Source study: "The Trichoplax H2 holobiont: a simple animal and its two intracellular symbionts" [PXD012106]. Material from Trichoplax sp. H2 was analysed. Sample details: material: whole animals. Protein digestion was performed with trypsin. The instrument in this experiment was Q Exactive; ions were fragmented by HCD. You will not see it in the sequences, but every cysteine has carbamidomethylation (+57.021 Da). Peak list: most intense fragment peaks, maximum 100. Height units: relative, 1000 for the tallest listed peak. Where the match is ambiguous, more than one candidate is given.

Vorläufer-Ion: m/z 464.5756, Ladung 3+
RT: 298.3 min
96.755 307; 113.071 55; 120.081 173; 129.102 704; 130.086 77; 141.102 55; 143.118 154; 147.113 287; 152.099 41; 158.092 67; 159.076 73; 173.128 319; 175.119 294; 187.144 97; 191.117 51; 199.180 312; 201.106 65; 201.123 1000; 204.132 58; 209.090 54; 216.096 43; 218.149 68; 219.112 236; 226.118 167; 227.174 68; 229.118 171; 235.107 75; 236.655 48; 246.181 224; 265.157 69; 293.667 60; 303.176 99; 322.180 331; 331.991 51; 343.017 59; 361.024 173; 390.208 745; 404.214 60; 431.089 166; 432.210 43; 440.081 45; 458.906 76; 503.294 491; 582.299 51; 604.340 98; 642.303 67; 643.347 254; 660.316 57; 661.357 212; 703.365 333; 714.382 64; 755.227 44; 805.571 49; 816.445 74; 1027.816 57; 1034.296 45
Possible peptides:
- DIKDSTAGTLSQR: 99%
PTMs: none; Explained intensity: 47%; Cleavages seen: 8 of 12; Observed mass: 1390.705 Da; Residues whose order the peaks leave open: D1-I2, K3-T6
Annotated peaks:
m/z 158.092: y1-NH3
m/z 159.076: internal GT
m/z 175.119: y1
m/z 201.123: a2
m/z 216.096: internal SQ
m/z 229.118: b2
m/z 293.667: y5-H2O 2+
m/z 303.176: y2
m/z 322.180: y6-H2O 2+
m/z 390.208: y3
m/z 432.210: internal KDST
m/z 458.906: precursor-NH3 3+
m/z 503.294: y4
m/z 582.299: y11 2+
m/z 604.340: y5
m/z 642.303: b6-H2O
m/z 643.347: y6-H2O
m/z 660.316: b6
m/z 661.357: y6
m/z 714.382: y7-H2O